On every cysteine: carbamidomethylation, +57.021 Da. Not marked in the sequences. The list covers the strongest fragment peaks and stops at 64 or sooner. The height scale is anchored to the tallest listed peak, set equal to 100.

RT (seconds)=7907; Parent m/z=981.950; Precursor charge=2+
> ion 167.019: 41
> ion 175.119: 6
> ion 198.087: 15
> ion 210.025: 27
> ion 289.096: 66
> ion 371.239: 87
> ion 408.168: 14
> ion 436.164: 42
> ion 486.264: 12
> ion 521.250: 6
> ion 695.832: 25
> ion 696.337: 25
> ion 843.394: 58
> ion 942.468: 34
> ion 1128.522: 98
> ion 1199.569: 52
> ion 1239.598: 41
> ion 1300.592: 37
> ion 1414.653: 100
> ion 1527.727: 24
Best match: GCAFINTAGEVGNADDPVR
How sure: 0.99
Close rivals: nothing close
Elemental formula: C81H127N25O30S
Theoretical neutral mass: 1961.8901 Da
Backbone bonds with an ion: 10 of 18
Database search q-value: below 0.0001
Protein match: Transcriptional regulator, TetR family (PP_2951, Q88IP8)
Protein's organism: Pseudomonas putida
Observed mass: 1961.885 Da
Order taken from the database: G1-A3, N6-T7, G9-E10, G12-D15, P17-V18
Ion assignments: [(175.12, "y1"), (371.24, "y3"), (486.26, "y4"), (843.39, "y8"), (942.47, "y9"), (1128.52, "y11"), (1199.57, "y12"), (1414.65, "y14"), (1527.73, "y15"), (289.10, "b3"), (436.16, "b4"), (408.17, "a4")]

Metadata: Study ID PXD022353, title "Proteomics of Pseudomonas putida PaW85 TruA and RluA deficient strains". Sample source (organism): Pseudomonas putida KT2440. Experimental condition: strain: PaW85 (KT2440 isogenic); material: whole cells; genotype: rluA deletion; medium: M9 glucose + casamino acids; time: mid-log phase. Protease used: trypsin. The data come from LTQ Orbitrap XL.